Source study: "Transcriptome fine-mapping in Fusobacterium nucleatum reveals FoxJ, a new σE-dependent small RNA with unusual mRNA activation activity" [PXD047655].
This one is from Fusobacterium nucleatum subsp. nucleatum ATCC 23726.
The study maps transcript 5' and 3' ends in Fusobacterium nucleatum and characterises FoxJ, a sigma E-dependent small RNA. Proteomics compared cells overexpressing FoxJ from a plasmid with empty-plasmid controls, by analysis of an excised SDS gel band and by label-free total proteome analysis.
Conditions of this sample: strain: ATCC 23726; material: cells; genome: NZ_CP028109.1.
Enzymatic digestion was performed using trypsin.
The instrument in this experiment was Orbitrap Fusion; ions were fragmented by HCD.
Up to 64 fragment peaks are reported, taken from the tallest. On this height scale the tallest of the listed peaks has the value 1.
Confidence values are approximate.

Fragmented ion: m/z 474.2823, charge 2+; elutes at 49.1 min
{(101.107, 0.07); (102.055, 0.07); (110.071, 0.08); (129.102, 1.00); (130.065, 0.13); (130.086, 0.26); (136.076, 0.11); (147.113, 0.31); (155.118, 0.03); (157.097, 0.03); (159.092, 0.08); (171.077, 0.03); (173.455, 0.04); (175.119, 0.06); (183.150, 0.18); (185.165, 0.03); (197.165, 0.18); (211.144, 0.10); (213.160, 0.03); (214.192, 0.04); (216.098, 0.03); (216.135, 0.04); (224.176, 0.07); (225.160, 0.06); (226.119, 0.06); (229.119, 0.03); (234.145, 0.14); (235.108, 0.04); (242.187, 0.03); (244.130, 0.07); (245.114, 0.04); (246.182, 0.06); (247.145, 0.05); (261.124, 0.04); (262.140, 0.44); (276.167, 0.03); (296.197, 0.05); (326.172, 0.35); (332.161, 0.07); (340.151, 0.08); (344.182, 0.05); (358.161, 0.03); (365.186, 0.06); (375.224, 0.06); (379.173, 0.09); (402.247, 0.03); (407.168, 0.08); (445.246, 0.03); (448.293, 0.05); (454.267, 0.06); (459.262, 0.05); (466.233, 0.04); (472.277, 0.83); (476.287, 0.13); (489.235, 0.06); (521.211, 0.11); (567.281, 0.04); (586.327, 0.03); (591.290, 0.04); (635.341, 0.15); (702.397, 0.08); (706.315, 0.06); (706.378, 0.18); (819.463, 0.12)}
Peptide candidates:
- KLAYPIDK (prob. 0.99)
Precursor error: +1.3 ppm
Bonds covered: 7 of 7
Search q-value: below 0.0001
From protein: Small ribosomal subunit protein bS6 (rpsF, Q8RIE3)
Location: 47-54
Species: Fusobacterium nucleatum
Observed mass: 946.550 Da
Stretches of unproven order: none
Assignments: 147.113 is y1 +K, 262.140 is y2 +D, 375.224 is y3 +I, 472.277 is y4 +P, 635.341 is y5 +Y, 706.378 is y6 +A, 819.463 is y7 +L, 242.187 is b2 +KL, 476.287 is b4 +AY, 129.102 is y1-H2O, 130.086 is y1-NH3, 244.130 is y2-H2O, 245.114 is y2-NH3, 454.267 is y4-H2O, 224.176 is b2-H2O, 225.160 is b2-NH3, 296.197 is b3-NH3, 459.262 is b4-NH3, 101.107 is a1, 214.192 is a2, 448.293 is a4, 183.150 is int(PI-CO), 211.144 is int(PI), 229.119 is int(ID), 235.108 is int(AY), 261.124 is int(YP), 326.172 is int(PID), 332.161 is int(AYP), 445.246 is int(LAYP), 489.235 is int(YPID), 136.076 is Imm-Y